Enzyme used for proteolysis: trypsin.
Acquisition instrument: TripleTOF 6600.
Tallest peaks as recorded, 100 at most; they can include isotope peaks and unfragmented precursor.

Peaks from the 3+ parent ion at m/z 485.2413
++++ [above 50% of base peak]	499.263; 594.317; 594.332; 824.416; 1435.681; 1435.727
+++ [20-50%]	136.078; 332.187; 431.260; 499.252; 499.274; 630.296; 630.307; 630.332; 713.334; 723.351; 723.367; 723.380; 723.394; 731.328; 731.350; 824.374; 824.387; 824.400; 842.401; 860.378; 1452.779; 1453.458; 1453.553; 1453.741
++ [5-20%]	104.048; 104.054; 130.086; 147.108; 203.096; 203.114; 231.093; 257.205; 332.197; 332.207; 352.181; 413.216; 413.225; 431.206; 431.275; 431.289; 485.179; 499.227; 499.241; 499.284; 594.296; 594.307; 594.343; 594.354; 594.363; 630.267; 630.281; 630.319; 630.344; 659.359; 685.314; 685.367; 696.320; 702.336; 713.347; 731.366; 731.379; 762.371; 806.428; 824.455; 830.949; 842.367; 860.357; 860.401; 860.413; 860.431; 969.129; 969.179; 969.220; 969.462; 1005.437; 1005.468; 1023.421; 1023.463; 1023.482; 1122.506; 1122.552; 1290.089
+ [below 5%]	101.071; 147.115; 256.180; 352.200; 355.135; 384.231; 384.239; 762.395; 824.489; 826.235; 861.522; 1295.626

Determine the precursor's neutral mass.
The expression (m/z − 1.00728) × 3 evaluates to 1452.702 Da.

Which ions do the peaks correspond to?
147.115: y1+ +K; 332.197: y3+ +GQ; 431.260: y4+ +V; 594.332: y5+ +Y; 723.367: y6+ +E; 824.416: y7+ +T; 256.180: b2+ +RV; 384.239: b3+ +Q; 499.263: b4+ +D; 630.307: b5+ +M; 731.350: b6+ +T; 860.401: b7+ +E; 1023.463: b8+ +Y; 1122.506: b9+ +V; 130.086: y1-NH3+; 713.334: b6-H2O+; 842.367: b7-H2O+; 1005.437: b8-H2O+; 101.071: immonium Q; 104.054: immonium M; 136.078: immonium Y

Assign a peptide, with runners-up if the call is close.
  RVQDMTEYVGQK, high, 99%